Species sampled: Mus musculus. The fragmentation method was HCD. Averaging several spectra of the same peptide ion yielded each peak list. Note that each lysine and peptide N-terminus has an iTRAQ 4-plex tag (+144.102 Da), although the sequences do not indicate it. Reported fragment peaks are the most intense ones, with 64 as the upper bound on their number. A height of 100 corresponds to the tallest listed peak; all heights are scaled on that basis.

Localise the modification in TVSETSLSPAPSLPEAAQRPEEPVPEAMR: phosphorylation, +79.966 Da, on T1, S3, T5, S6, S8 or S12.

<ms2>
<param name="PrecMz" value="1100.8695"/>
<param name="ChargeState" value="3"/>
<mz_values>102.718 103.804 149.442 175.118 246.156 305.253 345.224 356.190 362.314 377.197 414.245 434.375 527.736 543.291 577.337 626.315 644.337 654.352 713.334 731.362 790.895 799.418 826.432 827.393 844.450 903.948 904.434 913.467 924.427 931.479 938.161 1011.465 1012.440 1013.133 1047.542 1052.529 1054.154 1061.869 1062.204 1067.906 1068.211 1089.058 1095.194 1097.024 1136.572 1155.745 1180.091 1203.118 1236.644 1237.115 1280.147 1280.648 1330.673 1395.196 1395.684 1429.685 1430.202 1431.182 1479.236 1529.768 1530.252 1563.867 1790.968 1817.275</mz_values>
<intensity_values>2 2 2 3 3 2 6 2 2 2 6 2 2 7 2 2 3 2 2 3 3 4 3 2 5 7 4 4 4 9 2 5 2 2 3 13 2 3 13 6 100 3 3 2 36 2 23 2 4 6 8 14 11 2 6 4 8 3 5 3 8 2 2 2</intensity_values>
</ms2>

Ion(s) b1 at 246.156 and b2 at 345.224: match for S3, no match for T1. S3, not T5, is consistent with y25(2+) at 1330.673 and y26(2+) at 1395.196. A modification at S3 accounts for y24(2+) at 1280.147, y25(2+) at 1330.673 and y26(2+) at 1395.196, whereas one at S6 does not. TVS[Phospho]ETSLSPAPSLPEAAQRPEEPVPEAMR, modified at S3.

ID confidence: 0.98
Matched peaks: {"y1": 175.118, "b1": 246.156, "b2": 345.224, "y3": 377.197, "b3-98": 414.245, "b4-98": 543.291, "b5-98": 644.337, "b6-98": 731.362, "y14(2+)": 790.895, "y7": 799.418, "b7-98": 844.450, "y16(2+)": 903.948, "b7-18": 924.427, "b8-98": 931.479, "b8-18": 1011.465, "y19(2+)": 1052.529, "precursor-98(3+)": 1068.211, "precursor-17(3+)": 1095.194, "y21(2+)": 1136.572, "y22(2+)": 1180.091, "y23(2+)": 1236.644, "y24(2+)": 1280.147, "y24(2+) M+1": 1280.648, "y25(2+)": 1330.673, "y26(2+)": 1395.196, "y26(2+) M+1": 1395.684, "y27-98(2+)": 1429.685, "y27-98(2+) M+1": 1430.202, "y28-98(2+)": 1479.236}